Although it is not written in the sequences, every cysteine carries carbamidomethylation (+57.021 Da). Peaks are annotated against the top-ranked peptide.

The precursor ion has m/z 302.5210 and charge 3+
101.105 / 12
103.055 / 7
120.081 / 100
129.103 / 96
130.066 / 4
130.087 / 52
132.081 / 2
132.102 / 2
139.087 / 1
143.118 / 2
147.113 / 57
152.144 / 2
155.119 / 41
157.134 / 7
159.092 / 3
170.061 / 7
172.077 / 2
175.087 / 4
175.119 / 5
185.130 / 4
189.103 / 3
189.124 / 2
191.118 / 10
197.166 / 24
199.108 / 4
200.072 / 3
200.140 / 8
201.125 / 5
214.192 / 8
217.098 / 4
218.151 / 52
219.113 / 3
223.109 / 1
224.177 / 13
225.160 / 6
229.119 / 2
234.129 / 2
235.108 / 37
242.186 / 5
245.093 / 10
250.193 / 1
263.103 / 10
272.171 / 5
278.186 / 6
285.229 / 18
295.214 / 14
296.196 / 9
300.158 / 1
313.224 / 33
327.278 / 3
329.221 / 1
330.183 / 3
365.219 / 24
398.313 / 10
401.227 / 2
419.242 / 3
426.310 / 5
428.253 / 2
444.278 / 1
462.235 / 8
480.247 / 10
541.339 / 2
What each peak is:
mz,ion
120.081,imm(F)
129.103,y1-H2O
130.087,y1-NH3
147.113,y1
157.134,int(IA-CO)
185.130,int(IA)
191.118,int(FA-CO)
200.140,y2-H2O
201.125,y2-NH3
214.192,a2
218.151,y2
219.113,int(FA)
224.177,b2-H2O
225.160,b2-NH3
229.119,int(LD)
235.108,int(DF-CO)
242.186,b2
263.103,int(DF)
285.229,a3
295.214,b3-H2O
296.196,b3-NH3
300.158,int(ALD)
313.224,b3
365.219,y3
398.313,a4
426.310,b4
462.235,y4-H2O
480.247,y4
541.339,b5
Candidate: KIALDFAK (confident, 99%)
Modified residues: none
Molecular formula: C43H72N10O11
Monoisotopic mass: 904.5382 Da
Intensity explained: 78%
Backbone bonds with an ion: 6 of 7
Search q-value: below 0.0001
Neutral mass: 904.541 Da
Order taken from the database: K1-I2

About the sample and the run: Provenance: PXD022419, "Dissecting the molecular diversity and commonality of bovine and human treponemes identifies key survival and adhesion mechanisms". Sample conditions: material: cell pellet. The sample was digested using trypsin. Mass spectrometer used: Q Exactive.